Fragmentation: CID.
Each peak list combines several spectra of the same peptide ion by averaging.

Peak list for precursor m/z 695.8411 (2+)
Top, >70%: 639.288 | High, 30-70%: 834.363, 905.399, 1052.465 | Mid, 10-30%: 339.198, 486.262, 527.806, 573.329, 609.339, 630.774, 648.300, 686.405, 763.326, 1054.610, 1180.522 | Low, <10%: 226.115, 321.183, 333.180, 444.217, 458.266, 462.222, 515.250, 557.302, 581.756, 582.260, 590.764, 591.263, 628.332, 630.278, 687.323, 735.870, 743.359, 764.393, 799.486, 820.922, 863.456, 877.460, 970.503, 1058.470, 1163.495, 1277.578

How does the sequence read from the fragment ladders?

A precursor at m/z 695.8411 with charge 2+ means a neutral mass of 1389.668 Da.

The y ions, taken from the C-terminus, build up from water plus a proton (19.018):
y? 333.180: +314.162 = a gap (could be K + W, in either order)
y? 462.222: +129.042 = E
y? 648.300: +186.078 = W
y? 763.326: +115.026 = D
y? 834.363: +71.037 = A
y? 905.399: +71.036 = A
y? 1052.465: +147.066 = F
y? 1180.522: +128.057 = Q
y? 1277.578: +97.056 = P
Last y ion to MH+: 113.10 = L/I

b series read N-terminus first; origin at a proton (1.007):
b? 339.198: +338.191 = residues left unassigned
b? 486.262: +147.064 = F
b? 557.302: +71.040 = A
b? 628.332: +71.030 = A
b? 743.359: +115.027 = D
b? 1058.470: +315.111 = a gap (could be E + W, in either order)
Step from the final b ion to the whole peptide (MH+ - H2O): 314.19 = residues left unassigned

From these steps alone: LPQFAADWE[314.162 Da]. Each L may be isoleucine.

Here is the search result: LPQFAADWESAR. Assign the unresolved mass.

314.162: SAR, 314.170 by calculation
Calculated mass 1389.668 Da; observed 1389.668 Da.

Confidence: 99%
Peak identities:
| m/z | ion |
|---|---|
| 333.180 | y3 |
| 462.222 | y4 |
| 648.300 | y5 |
| 763.326 | y6 |
| 834.363 | y7 |
| 905.399 | y8 |
| 1052.465 | y9 |
| 1180.522 | y10 |
| 590.764 | y10^2 |
| 1277.578 | y11 |
| 639.288 | y11^2 |
| 339.198 | b3 |
| 486.262 | b4 |
| 557.302 | b5 |
| 628.332 | b6 |
| 743.359 | b7 |
| 1058.470 | b9 |
| 444.217 | y4-H2O |
| 1163.495 | y10-NH3 |
| 581.756 | y10-H2O^2 |
| 582.260 | y10-NH3^2 |
| 630.774 | y11-NH3^2 |
| 321.183 | b3-H2O |
| 458.266 | a4 |
| 687.323 | precursor-NH3^2 |
| 226.115 | internal-PQ |
| 515.250 | internal-PQFAA |
| 630.278 | internal-PQFAAD |
| 591.263 | y10^2 isotope |